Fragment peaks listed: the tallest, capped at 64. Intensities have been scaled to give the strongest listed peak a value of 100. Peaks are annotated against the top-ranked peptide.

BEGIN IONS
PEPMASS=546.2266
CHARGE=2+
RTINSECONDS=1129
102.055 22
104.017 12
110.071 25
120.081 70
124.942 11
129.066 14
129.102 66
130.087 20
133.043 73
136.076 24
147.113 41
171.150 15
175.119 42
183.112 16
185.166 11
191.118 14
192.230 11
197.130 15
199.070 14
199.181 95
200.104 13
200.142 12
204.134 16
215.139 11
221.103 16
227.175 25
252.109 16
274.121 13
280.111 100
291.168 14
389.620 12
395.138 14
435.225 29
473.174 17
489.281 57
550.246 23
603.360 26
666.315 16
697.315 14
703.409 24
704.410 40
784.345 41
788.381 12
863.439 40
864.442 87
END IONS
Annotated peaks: y1 at 147.113, y2 at 204.134, y3 at 291.168, y5 at 435.225, y6 at 550.246, y7 at 697.315, y8 at 784.345, b3 at 395.138, y1-H2O at 129.102, y1-NH3 at 130.087, a1 at 133.043, a2 at 280.111, imm. F at 120.081
Best hit: C[Carbamidomethyl]FSFDGSSGK [99%]
Monoisotopic mass: 1090.4390 Da
Mass error: -0.3 ppm
Backbone bonds with an ion: 7 of 9
Taxon: Anncaliia algerae
Measured neutral mass: 1090.439 Da
Order taken from the database: C1-F2, G6-S7

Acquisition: The sample was sourced from Anncaliia algerae. Sample details: material: purified polar tubes from germinated spores; extract: total extract: 2.5% SDS with 100 mM DTT. Protein cleavage by trypsin. Spectra were recorded on Q Exactive HF using HCD fragmentation.